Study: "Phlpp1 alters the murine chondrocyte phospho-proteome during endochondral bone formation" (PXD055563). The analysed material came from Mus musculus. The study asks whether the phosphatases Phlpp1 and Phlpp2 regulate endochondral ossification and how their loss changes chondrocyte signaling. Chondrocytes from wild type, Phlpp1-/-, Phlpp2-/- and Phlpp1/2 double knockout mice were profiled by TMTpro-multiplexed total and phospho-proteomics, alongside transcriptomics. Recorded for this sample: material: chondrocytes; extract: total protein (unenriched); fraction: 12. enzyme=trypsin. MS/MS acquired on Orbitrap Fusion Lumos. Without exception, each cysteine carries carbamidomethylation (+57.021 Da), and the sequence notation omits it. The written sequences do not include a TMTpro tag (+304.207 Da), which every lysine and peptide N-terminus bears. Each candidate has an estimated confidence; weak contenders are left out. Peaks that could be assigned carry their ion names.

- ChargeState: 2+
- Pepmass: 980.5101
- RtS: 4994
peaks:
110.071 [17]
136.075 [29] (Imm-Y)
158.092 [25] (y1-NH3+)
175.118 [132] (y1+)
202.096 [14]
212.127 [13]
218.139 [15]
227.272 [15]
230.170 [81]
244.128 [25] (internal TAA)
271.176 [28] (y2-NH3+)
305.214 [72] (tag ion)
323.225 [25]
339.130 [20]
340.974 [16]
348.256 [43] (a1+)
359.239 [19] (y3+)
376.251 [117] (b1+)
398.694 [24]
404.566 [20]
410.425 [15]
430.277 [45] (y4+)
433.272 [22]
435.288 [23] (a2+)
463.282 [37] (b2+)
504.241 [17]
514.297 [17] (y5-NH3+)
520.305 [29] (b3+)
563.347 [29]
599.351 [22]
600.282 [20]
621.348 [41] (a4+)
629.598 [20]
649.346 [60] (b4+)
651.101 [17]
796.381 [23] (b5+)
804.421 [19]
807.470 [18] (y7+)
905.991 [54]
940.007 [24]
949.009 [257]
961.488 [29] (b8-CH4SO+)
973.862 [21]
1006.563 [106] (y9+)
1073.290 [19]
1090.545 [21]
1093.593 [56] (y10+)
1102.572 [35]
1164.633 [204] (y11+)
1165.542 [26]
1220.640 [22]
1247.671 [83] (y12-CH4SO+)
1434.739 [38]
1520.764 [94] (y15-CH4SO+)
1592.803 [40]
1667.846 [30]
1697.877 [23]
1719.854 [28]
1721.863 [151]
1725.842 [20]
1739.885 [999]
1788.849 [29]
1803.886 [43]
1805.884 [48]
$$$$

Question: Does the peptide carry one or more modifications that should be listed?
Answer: Yes, the peptide bears oxidation on M5.

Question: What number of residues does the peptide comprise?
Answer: 16 residues in total.

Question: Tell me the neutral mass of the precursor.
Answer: 1959.006 Da, found by subtracting 1.00728 from the m/z and multiplying the difference by 2.

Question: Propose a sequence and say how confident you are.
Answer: ASGEM[+15.9949]ASAQYITAALR - confident, 99%

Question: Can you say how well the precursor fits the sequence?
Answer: m/z calculated: 980.5101. Resulting error: 0.0 ppm.

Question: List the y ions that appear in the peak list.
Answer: y1, y3, y4, y7, y9, y10 and y11.